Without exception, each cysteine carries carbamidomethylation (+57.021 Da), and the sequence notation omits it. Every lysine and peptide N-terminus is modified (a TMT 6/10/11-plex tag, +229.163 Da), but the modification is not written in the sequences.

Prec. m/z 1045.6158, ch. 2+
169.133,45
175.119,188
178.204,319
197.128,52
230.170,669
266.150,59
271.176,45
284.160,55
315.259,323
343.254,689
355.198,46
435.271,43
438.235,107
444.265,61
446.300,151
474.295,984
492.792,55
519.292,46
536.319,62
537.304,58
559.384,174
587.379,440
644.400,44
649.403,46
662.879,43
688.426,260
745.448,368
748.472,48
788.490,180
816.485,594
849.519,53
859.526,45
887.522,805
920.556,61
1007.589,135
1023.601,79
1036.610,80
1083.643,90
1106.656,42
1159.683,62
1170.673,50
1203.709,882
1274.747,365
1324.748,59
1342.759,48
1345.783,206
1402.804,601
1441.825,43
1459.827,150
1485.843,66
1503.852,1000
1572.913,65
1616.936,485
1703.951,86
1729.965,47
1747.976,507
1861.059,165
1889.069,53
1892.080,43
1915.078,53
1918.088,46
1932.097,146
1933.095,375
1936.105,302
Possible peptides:
* LMITGAAPVSATVLTFLR (almost certain)
Modified residues: only the fixed ones | Elemental formula: C93[13C]4H165N22[15N]O25S | Calculated monoisotopic mass: 2089.2172 Da | Backbone bonds with an ion: 16 of 17 | Species: Mus musculus | Order not shown by the fragments: F16-L17
Ions assigned:
m/z 169.133: int. PV-CO
m/z 175.119: y1
m/z 197.128: int. PV
m/z 230.170: intact tag
m/z 266.150: int. PVS-H2O
m/z 271.176: y2-NH3
m/z 284.160: int. PVS
m/z 315.259: a1
m/z 343.254: b1
m/z 355.198: int. APVS
m/z 435.271: y3
m/z 446.300: a2
m/z 474.295: b2
m/z 519.292: y4-NH3
m/z 536.319: y4
m/z 559.384: a3
m/z 587.379: b3
m/z 649.403: y5
m/z 688.426: b4
m/z 745.448: b5
m/z 748.472: y6
m/z 788.490: a6
m/z 816.485: b6
m/z 849.519: y7
m/z 859.526: a7
m/z 887.522: b7
m/z 920.556: y8
m/z 1007.589: y9
m/z 1036.610: p-H2O²⁺
m/z 1083.643: b9
m/z 1106.656: y10
m/z 1170.673: b10
m/z 1203.709: y11
m/z 1274.747: y12
m/z 1324.748: b12-H2O
m/z 1342.759: b12
m/z 1345.783: y13
m/z 1402.804: y14
m/z 1441.825: b13
m/z 1485.843: y15-H2O
m/z 1503.852: y15
m/z 1616.936: y16
m/z 1729.965: y17-H2O
m/z 1747.976: y17

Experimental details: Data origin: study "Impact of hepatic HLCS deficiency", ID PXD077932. The analysed material came from Mus musculus. Study of how liver-specific loss of the biotin ligase Hlcs, which removes all biotin-dependent carboxylation, changes the liver proteome. Livers of 24 h fasted Hlcs floxed mice injected with eGFP (control) or iCre virus were pooled in one TMT 10-plex set and fractionated into 24 fractions. Sample details: run type: fraction series; material: liver; genotype: Hlcs floxed; time: 24 h fasted; tmt mix: eGFP-injected control and iCre-injected Hlcs liver knockout; fraction: 23. The proteins were cleaved with trypsin. Instrument and fragmentation method: Orbitrap Fusion Lumos, HCD.